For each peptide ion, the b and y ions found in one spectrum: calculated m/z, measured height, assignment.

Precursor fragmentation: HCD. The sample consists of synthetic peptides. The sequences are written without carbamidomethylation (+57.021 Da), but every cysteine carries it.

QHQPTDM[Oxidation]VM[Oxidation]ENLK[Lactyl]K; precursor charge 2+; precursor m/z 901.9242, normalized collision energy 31
147.113 <31.6> y1
266.125 <4.4> b2
347.229 <100.0> y2
460.313 <11.1> y3
491.236 <1.4> b4
574.356 <21.6> y4
703.398 <5.5> y5
728.813 <1.4> b12++
769.365 <2.9> y12++
850.434 <1.3> y6
949.502 <1.5> y7
1100.450 <8.1> b9
1229.493 <19.2> b10
1343.536 <36.3> b11
1456.620 <23.5> b12
1656.736 <5.3> b13

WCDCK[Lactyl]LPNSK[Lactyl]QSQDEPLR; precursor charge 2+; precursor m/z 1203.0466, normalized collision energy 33
175.119 <5.8> y1
288.203 <0.8> y2
385.256 <17.7> y3
514.298 <17.2> y4
629.325 <4.3> y5
735.863 <1.4> y12++
757.384 <2.9> y6
844.416 <9.0> y7
972.474 <8.2> y8
1146.471 <2.5> b8
1172.591 <4.9> y9
1259.623 <8.8> y10
1373.666 <4.5> y11
1470.718 <100.0> y12
1583.802 <13.9> y13
1783.918 <2.0> y14

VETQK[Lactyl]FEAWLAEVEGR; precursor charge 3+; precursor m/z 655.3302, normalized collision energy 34
175.119 <10.1> y1
181.095 <1.8> y3++
229.118 <11.5> b2
232.140 <19.9> y2
329.674 <1.0> b5++
330.166 <3.4> b3
361.183 <13.0> y3
458.225 <2.6> b4
460.251 <30.1> y4
467.729 <1.7> b7++
589.294 <39.0> y5
658.341 <11.6> b5
660.331 <100.0> y6
773.415 <39.1> y7
805.409 <3.8> b6
934.452 <5.0> b7
959.495 <13.4> y8
1005.489 <15.4> b8
1030.532 <6.8> y9
1191.568 <3.7> b9
1306.643 <2.3> y11

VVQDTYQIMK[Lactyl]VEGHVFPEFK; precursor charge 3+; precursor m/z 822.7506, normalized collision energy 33
147.113 <39.6> y1
199.144 <41.5> b2
294.181 <57.9> y2
327.203 <14.1> b3
442.230 <5.3> b4
452.240 <3.7> y7++
520.277 <100.0> y4
667.345 <44.9> y5
694.864 <13.8> y11++
760.384 <21.7> y12++
766.413 <36.8> y6
816.926 <20.3> y13++
903.472 <14.2> y7
960.494 <25.4> y8
1013.011 <10.4> y16++
1089.536 <44.2> y9
1188.605 <44.8> y10
1377.708 <9.9> b11
1388.721 <35.4> y11
1506.751 <5.4> b12
1519.761 <37.6> y12
1632.845 <16.6> y13

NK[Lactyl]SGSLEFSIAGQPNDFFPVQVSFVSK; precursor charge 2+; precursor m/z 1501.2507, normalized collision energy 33
147.113 <8.5> y1
234.145 <27.4> y2
315.166 <54.9> b2
333.213 <10.0> y3
402.198 <10.3> b3
459.220 <16.8> b4
480.282 <18.6> y4
546.252 <11.0> b5
567.314 <46.6> y5
666.382 <23.9> y6
788.378 <10.3> b7
794.441 <21.5> y7
990.562 <100.0> y9
1137.630 <26.8> y10
1284.699 <12.7> y11
1610.821 <37.3> y14
1795.901 <8.3> y16

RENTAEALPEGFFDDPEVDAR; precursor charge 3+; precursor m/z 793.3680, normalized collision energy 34
175.119 <18.3> y1
181.095 <3.1> y3++
246.156 <41.6> y2
251.124 <1.2> b4++
286.643 <2.6> b5++
343.677 <2.2> y6++
351.164 <4.1> b6++
361.183 <6.3> y3
386.683 <3.4> b7++
460.251 <7.1> y4
501.242 <2.4> b4
572.279 <7.8> b5
589.294 <2.4> y5
686.347 <100.0> y6
701.321 <37.3> b6
747.331 <7.1> y13++
772.358 <55.7> b7
801.374 <22.3> y7
885.442 <79.8> b8
916.401 <22.5> y8
1063.469 <26.2> y9
1111.538 <8.7> b10
1168.559 <18.5> b11
1210.537 <6.3> y10
1267.559 <19.3> y11
1315.628 <3.6> b12
1396.602 <5.9> y12
1493.654 <15.8> y13
1692.750 <2.2> b15